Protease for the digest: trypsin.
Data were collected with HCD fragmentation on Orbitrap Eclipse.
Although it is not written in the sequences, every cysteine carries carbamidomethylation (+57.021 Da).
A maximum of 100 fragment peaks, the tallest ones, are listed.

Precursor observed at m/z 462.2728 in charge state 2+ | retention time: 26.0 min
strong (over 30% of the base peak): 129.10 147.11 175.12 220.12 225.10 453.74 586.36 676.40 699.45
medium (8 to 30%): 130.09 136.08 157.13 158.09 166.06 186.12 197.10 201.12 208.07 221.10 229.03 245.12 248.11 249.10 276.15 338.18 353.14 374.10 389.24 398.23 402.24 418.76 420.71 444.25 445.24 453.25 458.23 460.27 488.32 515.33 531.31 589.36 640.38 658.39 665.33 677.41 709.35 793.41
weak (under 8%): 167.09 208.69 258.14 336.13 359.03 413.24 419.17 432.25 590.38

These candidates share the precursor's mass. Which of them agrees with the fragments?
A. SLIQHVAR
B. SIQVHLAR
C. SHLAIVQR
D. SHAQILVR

Pick C, SHLAIVQR. Count of matched b and y ions: 3 for A, 3 for B, 8 for C and 4 for D.

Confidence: very strong
Peak assignments: y1-NH3 158.09, y1 175.12, a2 197.10, b2 225.10, b3 338.18, y3 402.24, y7++ 418.76, y4 515.33, y5 586.36, y6 699.45